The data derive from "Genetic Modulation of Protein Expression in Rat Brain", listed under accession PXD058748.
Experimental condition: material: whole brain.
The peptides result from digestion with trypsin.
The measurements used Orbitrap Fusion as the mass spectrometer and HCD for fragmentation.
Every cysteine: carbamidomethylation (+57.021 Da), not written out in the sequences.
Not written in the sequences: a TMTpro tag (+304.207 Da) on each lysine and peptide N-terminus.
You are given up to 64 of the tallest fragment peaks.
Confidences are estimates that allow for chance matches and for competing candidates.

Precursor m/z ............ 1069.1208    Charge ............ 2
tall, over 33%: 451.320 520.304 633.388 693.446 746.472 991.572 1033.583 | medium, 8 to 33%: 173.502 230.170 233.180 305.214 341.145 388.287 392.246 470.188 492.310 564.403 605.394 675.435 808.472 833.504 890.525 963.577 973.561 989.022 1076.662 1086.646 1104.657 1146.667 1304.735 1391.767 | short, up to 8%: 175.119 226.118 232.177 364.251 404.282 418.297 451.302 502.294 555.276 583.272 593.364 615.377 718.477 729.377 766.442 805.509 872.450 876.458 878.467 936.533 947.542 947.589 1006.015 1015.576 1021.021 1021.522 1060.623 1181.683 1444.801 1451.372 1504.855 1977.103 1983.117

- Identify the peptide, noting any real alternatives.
  SQILSGTLPQDELK
Certainty: 99%
Alternative assignments: none close

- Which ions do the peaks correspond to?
  226.118	int. PQ
305.214	tag ion
341.145	int. PQD
364.251	a(1)
392.246	b(1)
451.320	y(1)
470.188	int. PQDE
492.310	a(2)
502.294	b(2)-H2O
520.304	b(2)
564.403	y(2)
583.272	int. PQDEL
605.394	a(3)
615.377	b(3)-H2O
633.388	b(3)
675.435	y(3)-H2O
693.446	y(3)
718.477	a(4)
746.472	b(4)
805.509	a(5)
808.472	y(4)
833.504	b(5)
890.525	b(6)
936.533	y(5)
963.577	a(7)
973.561	b(7)-H2O
991.572	b(7)
1015.576	y(6)-H2O
1033.583	y(6)
1076.662	a(8)
1086.646	b(8)-H2O
1104.657	b(8)
1146.667	y(7)
1304.735	y(9)
1391.767	y(10)
1444.801	b(11)
1504.855	y(11)

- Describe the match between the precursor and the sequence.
  Taking 1069.1216 as the calculated m/z, the error equals -0.8 ppm.

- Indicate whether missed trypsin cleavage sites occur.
  Count: 0.

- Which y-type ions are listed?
  y1, y2, y3, y4, y5, y6, y7, y9, y10 and y11.

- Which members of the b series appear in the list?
  b1, b2, b3, b4, b5, b6, b7, b8 and b11.